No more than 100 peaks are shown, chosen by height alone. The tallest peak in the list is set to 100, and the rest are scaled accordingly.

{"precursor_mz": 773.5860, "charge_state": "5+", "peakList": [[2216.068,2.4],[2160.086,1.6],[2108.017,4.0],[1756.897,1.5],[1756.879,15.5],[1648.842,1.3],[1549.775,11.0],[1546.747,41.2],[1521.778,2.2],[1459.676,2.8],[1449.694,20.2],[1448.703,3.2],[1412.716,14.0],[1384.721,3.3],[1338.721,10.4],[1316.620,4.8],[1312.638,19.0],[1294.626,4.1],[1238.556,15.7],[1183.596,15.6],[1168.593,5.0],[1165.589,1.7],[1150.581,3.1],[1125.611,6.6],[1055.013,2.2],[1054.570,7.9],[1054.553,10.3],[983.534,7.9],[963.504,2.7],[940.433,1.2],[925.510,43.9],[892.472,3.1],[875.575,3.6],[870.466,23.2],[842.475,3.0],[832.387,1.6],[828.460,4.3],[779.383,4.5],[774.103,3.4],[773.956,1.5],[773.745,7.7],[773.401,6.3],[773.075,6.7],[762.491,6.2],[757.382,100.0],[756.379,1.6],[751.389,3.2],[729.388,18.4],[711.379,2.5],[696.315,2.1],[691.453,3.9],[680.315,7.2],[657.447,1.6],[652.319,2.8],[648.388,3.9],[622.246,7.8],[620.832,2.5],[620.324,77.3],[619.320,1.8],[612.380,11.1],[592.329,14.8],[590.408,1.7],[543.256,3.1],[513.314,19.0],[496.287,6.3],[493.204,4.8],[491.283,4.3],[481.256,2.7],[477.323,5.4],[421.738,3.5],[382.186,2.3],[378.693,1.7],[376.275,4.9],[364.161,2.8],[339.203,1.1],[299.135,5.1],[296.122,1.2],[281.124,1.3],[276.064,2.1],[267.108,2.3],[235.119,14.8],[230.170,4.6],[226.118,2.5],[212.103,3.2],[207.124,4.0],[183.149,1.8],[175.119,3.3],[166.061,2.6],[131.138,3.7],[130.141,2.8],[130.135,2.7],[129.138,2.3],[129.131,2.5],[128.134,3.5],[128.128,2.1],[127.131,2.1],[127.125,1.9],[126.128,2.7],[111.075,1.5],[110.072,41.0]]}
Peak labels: 175.119 y1 +R | 513.314 y4 +PQL | 612.380 y5 +V | 828.460 y7 +SE | 925.510 y8 +P | 1054.553 y9 +E | 1183.596 y10 +E | 1312.638 y11 +E | 1449.694 y12 +H | 1546.747 y13 +P | 1756.879 y15 +PL | 2216.068 y19 | 491.283 b3 +[TMT6plex]-FGG | 620.324 b4 +E | 757.382 b5 +H | 870.466 b6 +I | 1168.593 b9 +PNS | 1412.716 b11 +PF | 1549.775 b12 +H | 1648.842 b13 +V | 2108.017 b17 | 496.287 y4-NH3 | 1165.589 y10-H2O | 1294.626 y11-H2O | 1150.581 b9-H2O | 592.329 a4 | 729.388 a5 | 842.475 a6 | 1384.721 a11 | 1521.778 a12 | 207.124 int PH-CO | 212.103 int PN | 226.118 int PQ | 235.119 int PH | 267.108 int EH | 276.064 int C[Carbamidomethyl]D | 281.124 int PNS-H2O | 299.135 int PNS | 339.203 int PQL | 364.161 int PHE | 382.186 int PFH | 481.256 int PFHV | 493.204 int PHEE | 543.256 int PNSPF | 622.246 int PHEEE | 680.315 int PNSPFH | 110.072 immonium H | 230.170 cleaved tag | 126.128 reporter ion | 127.125 reporter ion | 127.131 reporter ion | 128.128 reporter ion | 128.134 reporter ion | 129.131 reporter ion | 129.138 reporter ion | 130.135 reporter ion | 130.141 reporter ion | 131.138 reporter ion | 111.075 immonium H M+1
Putative IDs:
- [TMT6plex]-FGGEHIPNSPFHVLAC[Carbamidomethyl]DPLPHEEEPSEVPQLR: 99%
PTMs: a TMT 6/10/11-plex tag on the N-terminus and carbamidomethylation on C16
Calculated monoisotopic mass: 3862.8940 Da
Matched intensity: 80%
Bonds covered: 19 of 31
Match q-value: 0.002
Species: Homo sapiens

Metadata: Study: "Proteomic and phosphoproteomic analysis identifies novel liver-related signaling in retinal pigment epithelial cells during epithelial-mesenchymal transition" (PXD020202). Species of origin: Homo sapiens. Recorded for this sample: strain: hiPSC-derived retinal pigment epithelium (from IMR-90 fibroblast iPSCs); material: cells. enzyme=trypsin. The peptides were measured on Q Exactive. Fragment m/z values are singly charged equivalents where a charge could be assigned, and as recorded otherwise.